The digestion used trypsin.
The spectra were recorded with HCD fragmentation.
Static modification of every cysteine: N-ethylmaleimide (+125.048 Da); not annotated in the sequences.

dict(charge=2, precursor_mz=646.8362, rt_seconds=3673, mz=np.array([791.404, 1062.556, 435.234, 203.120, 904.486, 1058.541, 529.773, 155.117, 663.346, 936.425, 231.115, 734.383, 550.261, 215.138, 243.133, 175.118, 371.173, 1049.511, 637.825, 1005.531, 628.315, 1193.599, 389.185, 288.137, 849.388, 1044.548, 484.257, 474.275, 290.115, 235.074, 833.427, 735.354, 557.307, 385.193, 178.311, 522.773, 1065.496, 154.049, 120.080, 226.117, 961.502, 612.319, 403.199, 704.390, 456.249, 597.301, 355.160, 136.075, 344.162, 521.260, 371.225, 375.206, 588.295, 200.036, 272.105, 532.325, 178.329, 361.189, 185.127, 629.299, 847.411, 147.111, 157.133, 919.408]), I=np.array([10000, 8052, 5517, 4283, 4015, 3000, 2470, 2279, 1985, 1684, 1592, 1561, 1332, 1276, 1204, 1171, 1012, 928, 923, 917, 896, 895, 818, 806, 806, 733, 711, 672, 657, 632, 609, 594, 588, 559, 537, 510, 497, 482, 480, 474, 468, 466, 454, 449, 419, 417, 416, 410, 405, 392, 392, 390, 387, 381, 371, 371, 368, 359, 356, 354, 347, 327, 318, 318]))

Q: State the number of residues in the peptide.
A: Residue count: 12.

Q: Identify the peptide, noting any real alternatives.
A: VMGTLGAIDPYR - 99%

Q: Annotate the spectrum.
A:
- 136.075: immonium Y
- 157.133: internal-AI-CO
- 175.118: y1
- 185.127: internal-AI
- 203.120: a2
- 215.138: internal-TL
- 231.115: b2
- 272.105: internal-MGT-H2O
- 288.137: b3
- 290.115: internal-MGT
- 361.189: a4
- 371.173: b4-H2O
- 389.185: b4
- 403.199: internal-MGTL
- 435.234: y3
- 484.257: b5-H2O
- 522.773: y10-H2O^2
- 550.261: y4
- 588.295: y11-H2O^2
- 597.301: y11^2
- 612.319: b7-H2O
- 637.825: prec-H2O^2
- 663.346: y5
- 734.383: y6
- 791.404: y7
- 904.486: y8
- 1005.531: y9
- 1044.548: y10-H2O
- 1062.556: y10
- 1193.599: y11

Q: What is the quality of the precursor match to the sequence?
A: Taking 646.8370 as the calculated m/z, the error equals -1.2 ppm.